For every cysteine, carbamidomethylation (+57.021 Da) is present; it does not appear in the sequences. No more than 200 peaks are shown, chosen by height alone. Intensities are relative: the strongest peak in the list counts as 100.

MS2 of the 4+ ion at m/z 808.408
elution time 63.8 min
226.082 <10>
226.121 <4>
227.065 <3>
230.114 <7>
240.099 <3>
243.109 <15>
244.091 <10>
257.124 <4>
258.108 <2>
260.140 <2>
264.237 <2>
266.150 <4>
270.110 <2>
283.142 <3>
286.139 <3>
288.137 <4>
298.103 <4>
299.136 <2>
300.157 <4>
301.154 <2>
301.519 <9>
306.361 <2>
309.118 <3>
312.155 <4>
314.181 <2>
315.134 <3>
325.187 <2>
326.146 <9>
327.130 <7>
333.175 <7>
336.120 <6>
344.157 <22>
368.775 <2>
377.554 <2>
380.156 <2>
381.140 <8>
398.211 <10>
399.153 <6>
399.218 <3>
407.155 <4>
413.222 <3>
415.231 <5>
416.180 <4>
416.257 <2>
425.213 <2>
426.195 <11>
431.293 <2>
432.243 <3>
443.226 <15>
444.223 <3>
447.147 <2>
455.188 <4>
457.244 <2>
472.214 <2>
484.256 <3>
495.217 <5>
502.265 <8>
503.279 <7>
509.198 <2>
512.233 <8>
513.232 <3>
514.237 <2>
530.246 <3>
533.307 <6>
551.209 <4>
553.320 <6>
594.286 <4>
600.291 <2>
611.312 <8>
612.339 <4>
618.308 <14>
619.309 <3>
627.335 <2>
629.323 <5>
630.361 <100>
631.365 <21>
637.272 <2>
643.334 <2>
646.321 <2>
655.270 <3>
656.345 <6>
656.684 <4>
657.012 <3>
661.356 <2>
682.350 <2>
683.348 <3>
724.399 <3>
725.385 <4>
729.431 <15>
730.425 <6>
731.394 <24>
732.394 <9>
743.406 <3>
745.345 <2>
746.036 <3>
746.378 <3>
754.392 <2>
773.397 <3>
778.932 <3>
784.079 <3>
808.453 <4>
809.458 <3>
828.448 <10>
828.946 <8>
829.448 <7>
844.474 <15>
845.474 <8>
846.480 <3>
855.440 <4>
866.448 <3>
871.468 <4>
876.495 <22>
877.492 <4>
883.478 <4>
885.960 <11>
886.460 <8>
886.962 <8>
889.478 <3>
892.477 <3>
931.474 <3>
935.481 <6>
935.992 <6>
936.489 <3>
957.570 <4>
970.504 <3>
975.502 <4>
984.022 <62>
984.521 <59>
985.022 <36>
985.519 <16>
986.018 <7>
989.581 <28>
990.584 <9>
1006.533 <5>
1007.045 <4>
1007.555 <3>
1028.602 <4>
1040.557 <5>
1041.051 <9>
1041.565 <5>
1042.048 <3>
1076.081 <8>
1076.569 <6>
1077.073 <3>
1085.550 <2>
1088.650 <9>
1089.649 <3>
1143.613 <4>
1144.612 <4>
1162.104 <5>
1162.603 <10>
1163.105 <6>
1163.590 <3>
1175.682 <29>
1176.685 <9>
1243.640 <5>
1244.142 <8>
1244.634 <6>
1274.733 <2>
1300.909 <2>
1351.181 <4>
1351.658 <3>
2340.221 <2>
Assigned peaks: 416.257 y3 +IQR; 553.320 y4 +H; 828.448 y13 2+; 885.960 y14 2+ +D; 984.022 y16 2+ +PV; 656.345 y16 3+; 1040.557 y17 2+ +L; 1076.081 y18 2+ +A; 1162.104 y20 2+ +GD; 1243.640 y21 2+ +Y; 1351.181 y23 2+ +SQ; 243.109 b2 +NQ; 344.157 b3 +T; 333.175 y5-NH3 2+; 975.502 y16-NH3 2+; 226.082 b2-NH3; 326.146 b3-H2O; 327.130 b3-NH3; 244.091 internal GDA; 300.157 internal DAL; 312.155 internal PVD; 336.120 internal YGD; 407.155 internal YGDA; 656.684 y16 3+ isotope; 657.012 y16 3+ 2nd isotope; 828.946 y13 2+ isotope; 829.448 y13 2+ 2nd isotope; 886.460 y14 2+ isotope; 886.962 y14 2+ 2nd isotope; 984.521 y16 2+ isotope; 985.022 y16 2+ 2nd isotope; 985.519 y16 2+ 3rd isotope; 1041.051 y17 2+ isotope; 1162.603 y20 2+ isotope; 1163.105 y20 2+ 2nd isotope; 1244.142 y21 2+ isotope; 1244.634 y21 2+ 2nd isotope
Proposed peptide: NQTWSQYGDALPVDVFLREESIEHIQR
Probability: 90%
Modifications: none
Molecular formula: C143H216N40O46
Calculated monoisotopic mass: 3229.5792 Da
Matched intensity: 36%
Bonds covered: 12 of 26
Measured neutral mass: 3229.603 Da
Order not fixed by the main ion series: N1-Q2, S5-Q6, G8-D9, P12-V13, V15-E23, I25-R27

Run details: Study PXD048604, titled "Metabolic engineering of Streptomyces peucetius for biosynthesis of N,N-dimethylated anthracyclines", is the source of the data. Sample species: Streptomyces peucetius subsp. caesius. The proteins had been digested by trypsin. Mass spectrometer: Q Exactive HF. Fragmentation method: HCD.